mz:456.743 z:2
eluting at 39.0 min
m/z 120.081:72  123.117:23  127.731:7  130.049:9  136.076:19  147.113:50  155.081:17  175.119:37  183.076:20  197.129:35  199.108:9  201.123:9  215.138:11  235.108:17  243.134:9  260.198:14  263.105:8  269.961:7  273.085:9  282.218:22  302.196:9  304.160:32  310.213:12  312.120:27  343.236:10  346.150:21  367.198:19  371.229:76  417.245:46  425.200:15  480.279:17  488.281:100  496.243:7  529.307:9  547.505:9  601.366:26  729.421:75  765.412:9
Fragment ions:
- 175.12: y(1) +R
- 304.16: y(2) +E
- 417.25: y(3) +I
- 488.28: y(4) +A
- 601.37: y(5) +L
- 183.08: b(2) +[-17.0265]-QA
- 312.12: b(3) +E
- 425.20: b(4) +L
- 496.24: b(5) +A
- 155.08: a(2)
Peptide call: [-17.0265]-QAELAIER 0.99
PTMs: cyclisation to pyroglutamate on the N-terminus; Calculated mass: 911.4712 Da; Intensity explained: 35%; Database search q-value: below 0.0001; Species: Homo sapiens; Order not fixed by the main ion series: Q1-A2

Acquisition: Sample organism: Homo sapiens. Enzyme: trypsin. Instrument used: Q Exactive HF.